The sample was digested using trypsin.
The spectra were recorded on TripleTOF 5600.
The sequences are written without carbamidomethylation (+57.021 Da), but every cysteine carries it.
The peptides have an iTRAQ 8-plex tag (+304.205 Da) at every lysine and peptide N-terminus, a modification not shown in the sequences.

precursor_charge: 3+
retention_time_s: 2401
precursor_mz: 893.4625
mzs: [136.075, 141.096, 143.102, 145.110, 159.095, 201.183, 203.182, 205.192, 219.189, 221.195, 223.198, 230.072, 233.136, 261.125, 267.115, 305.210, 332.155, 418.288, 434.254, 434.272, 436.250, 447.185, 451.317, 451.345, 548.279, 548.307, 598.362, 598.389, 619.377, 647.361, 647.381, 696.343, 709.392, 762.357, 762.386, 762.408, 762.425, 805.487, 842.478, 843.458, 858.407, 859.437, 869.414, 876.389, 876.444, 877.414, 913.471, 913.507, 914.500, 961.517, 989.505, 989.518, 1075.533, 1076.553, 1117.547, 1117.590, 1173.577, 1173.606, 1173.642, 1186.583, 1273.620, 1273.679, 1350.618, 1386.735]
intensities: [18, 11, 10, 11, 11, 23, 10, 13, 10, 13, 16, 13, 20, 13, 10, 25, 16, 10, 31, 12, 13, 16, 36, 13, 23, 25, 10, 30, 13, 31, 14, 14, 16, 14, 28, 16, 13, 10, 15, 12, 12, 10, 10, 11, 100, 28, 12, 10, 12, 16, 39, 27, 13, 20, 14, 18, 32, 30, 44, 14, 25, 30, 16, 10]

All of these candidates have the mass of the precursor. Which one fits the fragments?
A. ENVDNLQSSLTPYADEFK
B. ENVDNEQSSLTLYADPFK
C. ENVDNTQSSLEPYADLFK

A, peptide ENVDNLQSSLTPYADEFK.

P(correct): 99%
Peak assignments: b5 876.444 | y1 451.317 | b1 434.254 | b3 647.361 | y2 598.389 | y7 1173.606 | b4 762.386 | b6 989.518 | b2 548.307 | cleaved tag 305.210 | b9-18 1273.620 | y6 1076.553 | b7 1117.590 | immonium Y 136.075 | int PYAD 447.185 | a6 961.517 | b8-18 1186.583 | a3 619.377 | b10-18 1386.735 | y5 913.507